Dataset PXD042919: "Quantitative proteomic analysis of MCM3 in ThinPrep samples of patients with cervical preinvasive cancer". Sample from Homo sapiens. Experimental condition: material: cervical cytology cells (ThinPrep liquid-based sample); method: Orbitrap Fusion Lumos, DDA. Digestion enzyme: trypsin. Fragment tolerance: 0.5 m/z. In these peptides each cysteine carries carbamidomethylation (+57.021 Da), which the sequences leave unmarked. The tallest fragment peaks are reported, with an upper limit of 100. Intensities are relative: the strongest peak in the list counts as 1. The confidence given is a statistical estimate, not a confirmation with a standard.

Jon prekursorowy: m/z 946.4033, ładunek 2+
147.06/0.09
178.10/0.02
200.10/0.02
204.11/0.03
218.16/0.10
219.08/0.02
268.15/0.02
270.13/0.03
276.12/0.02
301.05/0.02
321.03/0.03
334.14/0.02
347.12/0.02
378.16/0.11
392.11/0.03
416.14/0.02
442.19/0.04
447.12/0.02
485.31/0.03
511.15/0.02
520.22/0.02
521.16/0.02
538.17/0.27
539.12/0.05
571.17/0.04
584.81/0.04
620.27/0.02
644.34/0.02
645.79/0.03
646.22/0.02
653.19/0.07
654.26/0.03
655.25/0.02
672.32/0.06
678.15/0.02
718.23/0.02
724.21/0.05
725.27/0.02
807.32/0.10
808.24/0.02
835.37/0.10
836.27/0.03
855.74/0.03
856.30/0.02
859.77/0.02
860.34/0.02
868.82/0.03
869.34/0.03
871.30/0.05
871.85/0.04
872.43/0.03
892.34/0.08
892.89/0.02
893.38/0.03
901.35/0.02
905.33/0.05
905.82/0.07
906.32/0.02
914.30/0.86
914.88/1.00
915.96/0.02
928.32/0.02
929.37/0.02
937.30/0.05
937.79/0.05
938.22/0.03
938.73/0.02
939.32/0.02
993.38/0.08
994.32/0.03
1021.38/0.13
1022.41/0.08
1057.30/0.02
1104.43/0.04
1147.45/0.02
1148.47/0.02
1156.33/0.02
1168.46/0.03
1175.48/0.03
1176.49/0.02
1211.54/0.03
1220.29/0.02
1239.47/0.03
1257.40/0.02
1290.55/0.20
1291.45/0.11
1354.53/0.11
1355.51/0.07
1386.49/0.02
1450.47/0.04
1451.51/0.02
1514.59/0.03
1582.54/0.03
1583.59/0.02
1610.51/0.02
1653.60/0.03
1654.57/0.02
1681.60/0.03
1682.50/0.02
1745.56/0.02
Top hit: ATLRETYGEM(+15.99)ADCCAK
ID confidence: high, 99%
Competing matches: none found
PTMs: oxidation on M10
Molecular formula: C75H122N22O29S3
Error: +0.5 ppm
Explained intensity: 33%
Backbone bonds with an ion: 13 of 15
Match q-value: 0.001
Measured neutral mass: 1890.792 Da
Order not shown by the fragments: A1-T2, L3-R4
Matched peaks: 147.06 (y_1); 218.16 (y_2); 378.16 (y_3); 538.17 (y_4); 653.19 (y_5); 724.21 (y_6); 871.30 (y_7); 1057.30 (y_9); 1450.47 (y_12); 860.34 (y_14^2+); 442.19 (b_4); 571.17 (b_5); 672.32 (b_6); 835.37 (b_7); 892.34 (b_8); 1021.38 (b_9); 1168.46 (b_10); 1239.47 (b_11); 1354.53 (b_12); 1514.59 (b_13); 200.10 (y_2-H2O); 268.15 (b_3-H2O); 644.34 (a_6); 807.32 (a_7); 1211.54 (a_11); 539.12 (y_4 isotope); 725.27 (y_6 isotope); 836.27 (b_7 isotope); 1022.41 (b_9 isotope); 1355.51 (b_12 isotope); 1451.51 (y_12 isotope)